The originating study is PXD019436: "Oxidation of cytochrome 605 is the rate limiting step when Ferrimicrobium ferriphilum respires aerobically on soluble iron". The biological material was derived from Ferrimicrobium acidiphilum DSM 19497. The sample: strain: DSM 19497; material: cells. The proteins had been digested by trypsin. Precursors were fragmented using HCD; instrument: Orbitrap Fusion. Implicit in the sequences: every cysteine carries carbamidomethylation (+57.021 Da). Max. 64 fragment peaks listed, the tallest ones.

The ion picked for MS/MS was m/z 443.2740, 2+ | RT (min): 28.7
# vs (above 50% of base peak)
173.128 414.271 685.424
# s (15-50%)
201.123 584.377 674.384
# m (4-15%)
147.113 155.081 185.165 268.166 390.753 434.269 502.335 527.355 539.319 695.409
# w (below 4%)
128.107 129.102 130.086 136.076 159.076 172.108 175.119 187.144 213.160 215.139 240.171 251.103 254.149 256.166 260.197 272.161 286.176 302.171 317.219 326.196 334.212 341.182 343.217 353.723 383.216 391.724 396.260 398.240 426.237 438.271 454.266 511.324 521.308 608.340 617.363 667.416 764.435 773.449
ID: SLTGLPGIK [high, 99%]
Mods: none | Error: +0.4 ppm | Intensity explained: 81% | Protein: L-lysine--8-amino-7-oxononanoate transaminase (bioK1, A0A0D8FYE0) | Position in protein: 157-165 | Termini: one end was not made by the enzyme | Order not fixed by the main ion series: S1-L2
Fragment matches:
- y1-H2O, 129.102
- y1-NH3, 130.086
- y1, 147.113
- internal PG, 155.081
- internal TG, 159.076
- a2, 173.128
- internal LT-CO, 187.144
- b2, 201.123
- internal LT, 215.139
- internal LTG-H2O, 254.149
- y2, 260.197
- internal GLP, 268.166
- internal LTG, 272.161
- b3, 302.171
- y3, 317.219
- y7-H2O²⁺, 334.212
- b4-H2O, 341.182
- y7²⁺, 343.217
- y8-H2O²⁺, 390.753
- y4-H2O, 396.260
- y4, 414.271
- precursor-H2O²⁺, 434.269
- b5-H2O, 454.266
- y5, 527.355
- y6, 584.377
- b7-H2O, 608.340
- y7-H2O, 667.416
- y7, 685.424